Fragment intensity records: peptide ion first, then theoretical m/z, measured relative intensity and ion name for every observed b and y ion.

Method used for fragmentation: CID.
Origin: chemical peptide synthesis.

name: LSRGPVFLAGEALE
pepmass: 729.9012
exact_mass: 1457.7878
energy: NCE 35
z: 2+
mzs: [261.1445, 332.1816, 357.2245, 379.2214, 414.2459, 461.2242, 471.2820, 499.7927, 511.2987, 518.2457, 564.3140, 589.2828, 599.8326, 610.3671, 629.8431, 656.3746, 673.3591, 702.3668, 757.4355, 849.4352, 870.5196, 941.5567, 948.5037, 998.5782, 1045.5564, 1102.5779, 1127.6207, 1198.6578, 1258.6790, 1311.7419, 1345.7111]
intensities: [8, 7, 3, 1, 3, 1, 1, 1, 1, 11, 16, 17, 100, 21, 1, 83, 1, 16, 13, 13, 29, 39, 1, 6, 1, 4, 22, 27, 1, 3, 1]
ann: ["y2", "y3", "b3", "b7^2", "b4", "y4", "b9^2", "b10^2", "b5", "y5", "b11^2", "y6", "b12^2", "b6", "y12^2", "b13^2", "y13^2", "y7", "b7", "y8", "b8", "b9", "y9", "b10", "y10", "y11", "b11", "b12", "y12", "b13", "y13"]

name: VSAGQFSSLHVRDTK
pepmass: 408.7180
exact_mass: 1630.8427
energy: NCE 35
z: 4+
mzs: [124.5839, 147.1128, 182.0974, 187.1077, 248.1605, 252.4768, 258.1448, 260.1479, 290.1715, 309.6821, 315.1663, 319.1822, 348.1928, 363.1874, 378.2116, 397.2156, 423.8948, 434.7536, 443.2249, 458.9090, 462.2371, 478.2696, 507.7538, 521.7856, 557.2880, 590.2933, 595.3198, 618.3569, 635.3386, 659.3491, 677.3253, 687.8599, 692.8521, 723.3784, 743.3759, 755.4158, 764.3574, 868.4999, 1014.5003, 1189.6324]
intensities: [1, 3, 1, 29, 44, 1, 2, 1, 1, 4, 5, 8, 21, 3, 9, 31, 1, 13, 23, 21, 20, 100, 16, 81, 4, 14, 76, 1, 2, 10, 1, 39, 1, 2, 1, 1, 1, 1, 1, 1]
ann: ["y2^2", "y1", "y3^2", "b2", "y2", "y6^3", "b3", "y4^2", "y7^3", "y5^2", "b4", "y8^3", "y9^3", "y3", "y6^2", "y10^3", "b12^3", "y7^2", "b5", "y12^3", "b13^3", "y8^2", "b10^2", "y9^2", "b11^2", "b6", "y10^2", "y5", "b12^2", "y11^2", "b7", "y12^2", "b13^2", "y13^2", "b14^2", "y6", "b8", "y7", "b10", "y10"]

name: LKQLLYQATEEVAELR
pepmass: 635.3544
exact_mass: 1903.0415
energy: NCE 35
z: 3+
mzs: [209.1264, 242.1681, 242.1863, 244.6450, 288.2030, 294.1792, 358.7005, 370.2449, 380.2418, 417.2456, 423.2218, 444.2711, 473.7456, 479.7896, 483.3289, 488.2827, 509.2642, 530.3135, 573.2935, 587.3511, 594.8348, 596.4130, 654.8251, 659.3561, 708.8903, 711.3672, 716.3937, 744.4089, 759.4763, 767.9092, 808.9302, 831.9385, 845.4363, 865.4722, 887.5349, 895.9860, 946.4840, 958.5720, 1017.5211, 1059.6198, 1145.5797, 1188.6624, 1308.6431, 1317.7048, 1416.7733, 1421.7271]
intensities: [1, 6, 6, 1, 24, 1, 1, 4, 2, 40, 3, 4, 12, 9, 22, 100, 6, 12, 40, 48, 26, 40, 46, 30, 26, 17, 50, 29, 41, 5, 22, 11, 32, 9, 9, 2, 21, 11, 19, 5, 1, 4, 1, 2, 1, 1]
ann: ["y3^2", "b4^2", "b2", "y4^2", "y2", "y5^2", "y6^2", "b3", "b6^2", "y3", "y7^2", "b7^2", "y8^2", "b8^2", "b4", "y4", "y9^2", "b9^2", "y10^2", "y5", "b10^2", "b5", "y11^2", "b11^2", "b12^2", "y12^2", "y6", "b13^2", "b6", "y13^2", "b14^2", "y14^2", "y7", "b15^2", "b7", "y15^2", "y8", "b8", "y9", "b9", "y10", "b10", "y11", "b11", "b12", "y12"]

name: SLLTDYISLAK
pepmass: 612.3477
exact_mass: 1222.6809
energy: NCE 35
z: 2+
mzs: [201.1234, 218.1499, 266.1787, 314.2074, 331.2340, 415.2551, 418.2660, 512.2897, 530.2820, 531.3501, 568.8317, 693.3454, 694.4134, 806.4294, 809.4404, 893.4615, 910.4880, 1006.5455, 1023.5721, 1077.5826]
intensities: [21, 3, 1, 23, 6, 13, 30, 58, 8, 12, 2, 8, 19, 18, 36, 6, 100, 5, 95, 7]
ann: ["b2", "y2", "y5^2", "b3", "y3", "b4", "y4", "y9^2", "b5", "y5", "y10^2", "b6", "y6", "b7", "y7", "b8", "y8", "b9", "y9", "b10"]

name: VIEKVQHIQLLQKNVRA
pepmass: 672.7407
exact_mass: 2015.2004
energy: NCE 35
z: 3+
mzs: [213.1598, 246.1561, 294.1848, 342.2024, 345.2245, 349.2158, 358.2141, 414.7561, 417.7452, 459.2674, 470.2973, 471.2982, 474.2873, 535.3275, 538.3166, 569.3657, 587.3624, 591.8695, 594.8586, 651.4006, 660.3989, 697.4243, 715.4210, 715.4299, 724.4282, 773.9625, 779.4774, 828.5050, 834.4832, 836.4988, 838.0099, 886.0331, 902.5312, 941.5891, 947.5673, 959.0732, 1069.6477, 1075.6259, 1182.7317, 1188.7100, 1301.7939, 1319.7906, 1429.8525, 1447.8492]
intensities: [4, 1, 1, 3, 1, 1, 1, 3, 2, 9, 2, 4, 2, 4, 3, 6, 12, 14, 7, 6, 18, 3, 35, 35, 21, 49, 3, 15, 8, 2, 35, 2, 100, 9, 5, 4, 10, 2, 2, 1, 1, 1, 1, 1]
ann: ["b2", "y2", "y5^2", "b3", "y3", "b6^2", "y6^2", "y7^2", "b7^2", "y4", "b4", "y8^2", "b8^2", "y9^2", "b9^2", "b5", "y5", "y10^2", "b10^2", "b11^2", "y11^2", "b6", "y6", "b12^2", "y12^2", "y13^2", "b13^2", "y7", "b7", "b14^2", "y14^2", "b15^2", "y15^2", "y8", "b8", "y16^2", "y9", "b9", "y10", "b10", "b11", "y11", "b12", "y12"]

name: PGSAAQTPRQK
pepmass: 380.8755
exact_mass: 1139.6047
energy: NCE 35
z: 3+
mzs: [138.0893, 147.1128, 155.0815, 216.1399, 242.1135, 264.6663, 275.1714, 313.1506, 315.1901, 379.2194, 384.1878, 414.7379, 433.7276, 450.2565, 493.7725, 497.7569, 512.2463, 522.2833, 528.3253, 613.2940, 629.3729, 757.4315, 828.4686, 866.4479]
intensities: [1, 2, 7, 1, 4, 5, 1, 3, 2, 1, 4, 10, 10, 9, 55, 10, 8, 100, 21, 1, 5, 1, 1, 1]
ann: ["y2^2", "y1", "b2", "y3^2", "b3", "y4^2", "y2", "b4", "y5^2", "y6^2", "b5", "y7^2", "b9^2", "y8^2", "y9^2", "b10^2", "b6", "y10^2", "y4", "b7", "y5", "y6", "y7", "b9"]

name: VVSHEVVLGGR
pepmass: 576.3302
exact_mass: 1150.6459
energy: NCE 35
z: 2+
mzs: [175.1190, 199.1441, 232.1404, 251.1608, 286.1761, 289.1619, 326.1767, 365.2163, 375.7109, 402.2459, 423.2350, 432.2529, 433.7458, 477.2618, 489.2744, 501.3144, 526.7960, 552.2776, 600.3828, 651.3461, 729.4254, 750.4145, 863.4985, 866.4843, 920.5200, 953.5163, 977.5414, 1052.5847]
intensities: [1, 2, 1, 1, 1, 9, 1, 1, 1, 13, 5, 1, 33, 100, 1, 19, 15, 18, 30, 10, 41, 9, 7, 7, 1, 27, 1, 1]
ann: ["y1", "b2", "y2", "y5^2", "b3", "y3", "b6^2", "y7^2", "b7^2", "y4", "b4", "b8^2", "y8^2", "y9^2", "b10^2", "y5", "y10^2", "b5", "y6", "b6", "y7", "b7", "b8", "y8", "b9", "y9", "b10", "y10"]

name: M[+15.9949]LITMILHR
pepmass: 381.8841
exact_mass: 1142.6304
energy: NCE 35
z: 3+
mzs: [156.5926, 175.1190, 213.1346, 261.1267, 269.6766, 312.1779, 335.1969, 374.2108, 385.7207, 425.2619, 442.2628, 475.2585, 485.2666, 498.8048, 538.3460, 606.2990, 669.3865, 719.3831, 770.4341, 832.4671]
intensities: [3, 6, 7, 17, 10, 15, 13, 7, 6, 27, 100, 4, 3, 35, 10, 6, 2, 3, 1, 1]
ann: ["y2^2", "y1", "y3^2", "b2", "y4^2", "y2", "y5^2", "b3", "y6^2", "y3", "y7^2", "b4", "b8^2", "y8^2", "y4", "b5", "y5", "b6", "y6", "b7"]

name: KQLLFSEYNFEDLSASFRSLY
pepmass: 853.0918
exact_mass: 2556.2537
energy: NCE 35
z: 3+
mzs: [242.1681, 257.1608, 295.1652, 343.1870, 359.2183, 370.2449, 382.1973, 422.2216, 483.3289, 505.2713, 522.2797, 538.2984, 630.3973, 635.8270, 644.3144, 685.3668, 700.3483, 717.4294, 717.8486, 757.8618, 772.3988, 774.8701, 814.4037, 843.4359, 846.4720, 893.4384, 920.9230, 930.4680, 936.9543, 964.4391, 1009.5353, 1010.4885, 1043.5520, 1088.5391, 1094.5153, 1123.5782, 1132.0552, 1151.0574, 1158.5790, 1188.5972, 1215.0867, 1270.6466, 1287.6216, 1399.6892, 1434.6899, 1514.7162, 1548.7329]
intensities: [1, 1, 5, 1, 1, 1, 3, 2, 2, 2, 3, 11, 5, 6, 4, 16, 5, 37, 39, 9, 26, 5, 19, 34, 1, 14, 1, 12, 18, 19, 5, 8, 5, 42, 3, 32, 69, 2, 4, 100, 3, 1, 1, 1, 1, 1, 1]
ann: ["b4^2", "b2", "y2", "y5^2", "b6^2", "b3", "y3", "y7^2", "b4", "b8^2", "y9^2", "y4", "b5", "b10^2", "y11^2", "y5", "b11^2", "b6", "y12^2", "b12^2", "y6", "y13^2", "b13^2", "y7", "b7", "b15^2", "y15^2", "y8", "b16^2", "y16^2", "b8", "b17^2", "y9", "b18^2", "y18^2", "b9", "b19^2", "y19^2", "y10", "b20^2", "y20^2", "b10", "y11", "b11", "y12", "b12", "y13"]